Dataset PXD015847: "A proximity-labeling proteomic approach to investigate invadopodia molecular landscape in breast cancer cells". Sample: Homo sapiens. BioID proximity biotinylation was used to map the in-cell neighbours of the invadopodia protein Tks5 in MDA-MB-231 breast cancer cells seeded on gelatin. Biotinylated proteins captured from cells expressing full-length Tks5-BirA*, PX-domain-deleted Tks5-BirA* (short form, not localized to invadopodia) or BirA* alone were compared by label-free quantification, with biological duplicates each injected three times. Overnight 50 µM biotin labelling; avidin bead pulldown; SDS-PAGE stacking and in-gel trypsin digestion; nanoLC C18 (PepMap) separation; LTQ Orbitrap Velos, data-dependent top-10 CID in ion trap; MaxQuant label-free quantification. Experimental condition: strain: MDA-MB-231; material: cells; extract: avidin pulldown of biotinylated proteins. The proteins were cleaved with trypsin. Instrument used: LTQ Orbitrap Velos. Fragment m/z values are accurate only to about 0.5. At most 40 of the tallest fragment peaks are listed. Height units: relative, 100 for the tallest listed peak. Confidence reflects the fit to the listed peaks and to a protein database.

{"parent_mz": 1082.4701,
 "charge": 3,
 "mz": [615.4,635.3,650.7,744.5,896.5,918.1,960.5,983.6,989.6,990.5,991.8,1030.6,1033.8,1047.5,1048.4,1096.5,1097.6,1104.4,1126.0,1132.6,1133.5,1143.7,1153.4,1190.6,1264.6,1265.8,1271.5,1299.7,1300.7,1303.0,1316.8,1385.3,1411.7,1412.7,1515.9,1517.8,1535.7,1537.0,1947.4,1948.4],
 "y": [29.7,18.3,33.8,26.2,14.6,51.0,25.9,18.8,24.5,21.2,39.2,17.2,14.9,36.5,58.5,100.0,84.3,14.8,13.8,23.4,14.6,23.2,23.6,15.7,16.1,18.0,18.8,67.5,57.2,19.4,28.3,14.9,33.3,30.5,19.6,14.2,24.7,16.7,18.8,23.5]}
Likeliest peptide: [Carbamidomethyl]-YEEPEYDIPAFGFDSEPELSEEPVEDR (10%) / YEEPE[Carbamidomethyl]YDIPAFGFDSEPELSEEPVEDR (10%) / YEEPEYD[Carbamidomethyl]IPAFGFDSEPELSEEPVEDR (10%)
The fragments leave the site open.
Peaks accounted for under the best match: 615.4 [y5], 650.7 [y11++], 744.5 [y6], 918.1 [y16++], 960.5 [y8], 983.6 [b7], 991.8 [y17++], 1096.5 [b8], 1097.6 [b8 iso1], 1143.7 [b19++], 1264.6 [b10], 1271.5 [y22++], 1299.7 [y11], 1300.7 [y11 iso1], 1411.7 [b11], 1412.7 [b11 iso1], 1515.9 [y13]